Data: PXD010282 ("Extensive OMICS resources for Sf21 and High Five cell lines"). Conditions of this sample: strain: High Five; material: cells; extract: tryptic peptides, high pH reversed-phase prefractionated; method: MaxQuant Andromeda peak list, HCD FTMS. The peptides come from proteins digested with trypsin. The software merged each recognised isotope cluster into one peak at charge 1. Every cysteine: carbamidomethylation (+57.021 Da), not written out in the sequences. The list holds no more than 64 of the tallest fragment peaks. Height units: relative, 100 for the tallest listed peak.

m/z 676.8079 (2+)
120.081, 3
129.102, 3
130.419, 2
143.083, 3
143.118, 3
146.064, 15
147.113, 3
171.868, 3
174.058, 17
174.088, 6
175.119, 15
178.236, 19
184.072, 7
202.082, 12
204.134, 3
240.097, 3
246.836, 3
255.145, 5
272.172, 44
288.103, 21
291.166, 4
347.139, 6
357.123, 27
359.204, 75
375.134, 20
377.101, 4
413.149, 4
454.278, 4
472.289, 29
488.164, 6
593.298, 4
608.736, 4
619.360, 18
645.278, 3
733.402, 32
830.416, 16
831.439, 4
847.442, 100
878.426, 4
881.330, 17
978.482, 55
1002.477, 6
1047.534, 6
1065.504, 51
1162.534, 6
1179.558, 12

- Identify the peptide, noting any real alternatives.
  [Acetyl]-MNSMNNFLSPR
Conf.: 0.99

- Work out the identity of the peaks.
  {"y1+": 175.119, "y2+": 272.172, "y3+": 359.204, "y4+": 472.289, "y5+": 619.360, "y6+": 733.402, "y7+": 847.442, "y8+": 978.482, "y10+": 1179.558, "b1+": 174.058, "b2+": 288.103, "b3+": 375.134, "b7+": 881.330, "y2-NH3+": 255.145, "y4-H2O+": 454.278, "y7-NH3+": 830.416, "y10-NH3+": 1162.534, "b3-H2O+": 357.123, "b4-H2O+": 488.164, "a1+": 146.064, "a3+": 347.139, "int NS-CO": 174.088, "int NS-H2O": 184.072, "int NS": 202.082, "F immonium": 120.081}

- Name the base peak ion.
  The m/z 847.442 peak is y7+, meaning the last 7 residues (NNFLSPR), charge 1+.